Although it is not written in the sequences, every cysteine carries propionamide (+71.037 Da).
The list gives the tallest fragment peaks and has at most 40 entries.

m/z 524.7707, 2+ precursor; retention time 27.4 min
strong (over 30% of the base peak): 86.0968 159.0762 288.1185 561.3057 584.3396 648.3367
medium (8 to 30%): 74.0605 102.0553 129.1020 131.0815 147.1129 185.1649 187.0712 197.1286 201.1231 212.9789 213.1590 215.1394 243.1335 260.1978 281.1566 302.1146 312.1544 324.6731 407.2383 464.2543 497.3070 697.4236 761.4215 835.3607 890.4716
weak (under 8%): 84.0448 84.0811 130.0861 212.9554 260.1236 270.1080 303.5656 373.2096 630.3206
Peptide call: TGEISPGM(+15.99)IK [probable, 95%]
Mods: oxidation on M8; Elemental formula: C44H77N11O16S; Calculated mass: 1047.5270 Da; Error: -0.2 ppm; Matched intensity: 86%; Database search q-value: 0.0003; Source protein: Triosephosphate isomerase (TPI1, Q5E956); Location: 76-85; Organism: Bos taurus; Measured neutral mass: 1047.527 Da; Order not shown by the fragments: T1-G2, G7-M8
Identified fragments: 74.06 is a1; 84.04 is imm E-H2O; 84.08 is imm K-NH3; 86.10 is imm L/I; 102.06 is imm E; 129.10 is y1-H2O; 130.09 is y1-NH3; 131.08 is a2; 147.11 is y1; 159.08 is b2; 187.07 is internal GE; 201.12 is internal IS; 215.14 is internal EI-CO; 243.13 is internal EI; 260.12 is a3; 260.20 is y2; 270.11 is b3-H2O; 281.16 is y5(2+); 288.12 is b3; 302.11 is internal PGM(+15.99); 324.67 is y6(2+); 464.25 is y4; 497.31 is y5-CH4SO; 561.31 is y5; 584.34 is y6-CH4SO; 648.34 is y6; 697.42 is y7-CH4SO; 761.42 is y7; 890.47 is y8

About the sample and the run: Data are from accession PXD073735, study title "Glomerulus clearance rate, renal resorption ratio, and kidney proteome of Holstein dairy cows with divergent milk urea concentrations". This sample is of Bos taurus origin. Sample details: strain: German Holstein; material: kidney cortex and medulla; medium: total mixed ration, 15% crude protein. Cleavage enzyme: trypsin. Data were collected on Q Exactive HF.